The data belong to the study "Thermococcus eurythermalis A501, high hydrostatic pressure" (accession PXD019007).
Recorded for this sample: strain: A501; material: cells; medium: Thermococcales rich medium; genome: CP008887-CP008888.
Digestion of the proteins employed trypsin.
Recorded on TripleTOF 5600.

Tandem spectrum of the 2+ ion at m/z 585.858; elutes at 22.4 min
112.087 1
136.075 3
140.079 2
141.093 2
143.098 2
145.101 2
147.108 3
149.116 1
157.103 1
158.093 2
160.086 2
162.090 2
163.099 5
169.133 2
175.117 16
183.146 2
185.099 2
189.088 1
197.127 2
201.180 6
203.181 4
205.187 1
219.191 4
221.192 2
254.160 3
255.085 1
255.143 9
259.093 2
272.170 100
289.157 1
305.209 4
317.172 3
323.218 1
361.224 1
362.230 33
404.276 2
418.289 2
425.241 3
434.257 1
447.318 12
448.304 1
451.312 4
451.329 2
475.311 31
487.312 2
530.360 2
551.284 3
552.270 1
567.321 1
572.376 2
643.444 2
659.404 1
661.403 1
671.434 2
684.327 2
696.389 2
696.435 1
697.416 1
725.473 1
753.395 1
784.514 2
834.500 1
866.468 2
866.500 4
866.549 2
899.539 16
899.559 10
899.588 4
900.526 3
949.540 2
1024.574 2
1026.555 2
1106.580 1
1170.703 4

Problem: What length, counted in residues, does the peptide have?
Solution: The peptide has 8 residues.

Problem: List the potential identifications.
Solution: (itraq8)-GIPVIDPR, 99%

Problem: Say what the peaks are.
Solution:
112.087 imm. R-NH3
158.093 y1-NH3
169.133 PV-CO internal
175.117 y1
197.127 PV internal
254.160 y2-H2O
255.143 y2-NH3
272.170 y2
305.209 tag ion
362.230 b1
447.318 a2
475.311 b2
572.376 b3
671.434 b4
696.389 y6
784.514 b5
899.559 b6
1170.703 prec

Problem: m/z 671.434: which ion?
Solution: You are looking at b4 at m/z 671.434, which corresponds to the first 4 residues (GIPV), charge 1+.

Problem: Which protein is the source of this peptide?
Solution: Hydrogenase (TEU_09775, A0A097QVX2), residues 20 to 27.

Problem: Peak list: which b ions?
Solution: b1, b2, b3, b4, b5 and b6.